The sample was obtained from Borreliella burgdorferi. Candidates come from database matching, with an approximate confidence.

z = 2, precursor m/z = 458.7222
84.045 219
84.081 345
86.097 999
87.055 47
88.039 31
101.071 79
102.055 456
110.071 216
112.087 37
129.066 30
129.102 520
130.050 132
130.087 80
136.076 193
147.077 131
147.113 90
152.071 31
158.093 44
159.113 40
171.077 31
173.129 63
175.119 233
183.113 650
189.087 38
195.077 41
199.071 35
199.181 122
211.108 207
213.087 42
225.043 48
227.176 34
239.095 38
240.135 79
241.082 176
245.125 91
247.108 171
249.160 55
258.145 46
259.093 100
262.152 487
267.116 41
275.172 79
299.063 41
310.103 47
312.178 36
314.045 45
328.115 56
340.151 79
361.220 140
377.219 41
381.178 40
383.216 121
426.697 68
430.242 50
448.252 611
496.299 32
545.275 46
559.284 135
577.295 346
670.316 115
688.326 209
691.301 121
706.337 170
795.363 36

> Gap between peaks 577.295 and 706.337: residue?
The match is glutamate (E): gap 129.042, residue mass 129.043.

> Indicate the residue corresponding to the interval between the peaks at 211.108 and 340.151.
A residue mass of 129.043, that of glutamate (E), matches the observed gap of 129.043.

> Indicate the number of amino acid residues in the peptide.
8 amino acid residues.

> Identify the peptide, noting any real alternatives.
#1 [-18.0106]-EVEESVSR, 99%

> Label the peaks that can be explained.
183.113: a2+
448.252: y4+
262.152: y2+
102.055: immonium E
577.295: y5+
175.119: y1+
84.045: a1+
688.326: y6-H2O+
211.108: b2+
706.337: y6+
361.220: y3+
559.284: y5-H2O+
245.125: y2-NH3+
340.151: b3+
430.242: y4-H2O+
158.093: y1-NH3+
112.087: immonium R-NH3